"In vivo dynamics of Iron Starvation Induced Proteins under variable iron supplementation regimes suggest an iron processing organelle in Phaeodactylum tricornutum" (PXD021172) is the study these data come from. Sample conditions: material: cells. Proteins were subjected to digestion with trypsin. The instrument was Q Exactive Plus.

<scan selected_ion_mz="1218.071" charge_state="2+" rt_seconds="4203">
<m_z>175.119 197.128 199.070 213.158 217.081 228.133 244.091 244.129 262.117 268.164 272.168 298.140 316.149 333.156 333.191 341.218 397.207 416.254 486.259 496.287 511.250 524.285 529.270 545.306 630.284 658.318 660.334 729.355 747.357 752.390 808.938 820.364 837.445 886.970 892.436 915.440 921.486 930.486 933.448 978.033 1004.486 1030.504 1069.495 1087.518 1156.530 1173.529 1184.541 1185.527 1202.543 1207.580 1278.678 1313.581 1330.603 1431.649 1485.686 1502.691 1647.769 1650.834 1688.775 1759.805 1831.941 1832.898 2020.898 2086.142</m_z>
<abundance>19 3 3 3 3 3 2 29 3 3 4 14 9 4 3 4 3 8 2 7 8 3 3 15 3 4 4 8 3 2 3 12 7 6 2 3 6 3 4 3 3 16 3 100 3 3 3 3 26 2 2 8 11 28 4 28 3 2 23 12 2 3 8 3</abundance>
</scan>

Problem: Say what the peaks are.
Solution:
y1: 175.119
y3: 416.254
y4: 545.306
y5: 660.334
y6: 820.364
y8: 1030.504
y9: 1087.518
y10: 1202.543
y11: 1330.603
y12: 1431.649
y14: 1688.775
y15: 1759.805
y18: 2020.898
b2: 217.081
b3: 316.149
b6: 529.270
b8: 747.357
b9: 933.448
b10: 1004.486
b15: 1502.691
y9-H2O: 1069.495
y10-H2O: 1184.541
y10-NH3: 1185.527
y11-NH3: 1313.581
b2-H2O: 199.070
b3-H2O: 298.140
b4-H2O: 397.207
b6-H2O: 511.250
b7-H2O: 658.318
b8-H2O: 729.355
b9-H2O: 915.440
b15-NH3: 1485.686
int(QN(deam)): 244.091
int(GGF): 262.117
int(GPL): 268.164
int(GGFA): 333.156

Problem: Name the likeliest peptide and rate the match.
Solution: ESVVGGFAWATQN(deam)GPLC(cam)DEQLR
P(correct): 99%
Alternatives: n/a